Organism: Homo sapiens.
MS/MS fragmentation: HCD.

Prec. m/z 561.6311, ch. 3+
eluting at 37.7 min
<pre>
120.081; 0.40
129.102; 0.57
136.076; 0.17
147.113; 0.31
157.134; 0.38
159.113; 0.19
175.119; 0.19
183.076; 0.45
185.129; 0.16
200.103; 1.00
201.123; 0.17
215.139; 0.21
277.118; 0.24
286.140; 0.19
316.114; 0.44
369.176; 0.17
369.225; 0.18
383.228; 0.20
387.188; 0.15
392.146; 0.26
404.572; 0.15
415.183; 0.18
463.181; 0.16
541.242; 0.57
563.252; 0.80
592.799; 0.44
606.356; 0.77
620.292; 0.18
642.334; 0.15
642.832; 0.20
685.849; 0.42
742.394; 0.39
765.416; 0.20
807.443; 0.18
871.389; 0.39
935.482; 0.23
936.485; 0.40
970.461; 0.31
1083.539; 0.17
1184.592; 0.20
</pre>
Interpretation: AQISVTLVNHSEQEK
Posterior probability: 99%
Formula: C71H119N21O26
Error: +4.7 ppm
Intensity explained: 42%
Source protein: Protein 4.2 (EPB42, P16452)
Protein positions: 491-505
Protein's organism: Homo sapiens
Stretches of unproven order: A1-Q2, N9-H10, S11-E14
Annotation: 147.11 y1, 620.29 y5, 871.39 y7, 970.46 y8, 1083.54 y9, 1184.59 y10, 592.80 y10++, 642.33 y11++, 685.85 y12++, 742.39 y13++, 200.10 b2, 129.10 y1-H2O, 387.19 y3-NH3, 183.08 b2-NH3, 642.83 y11++ M+1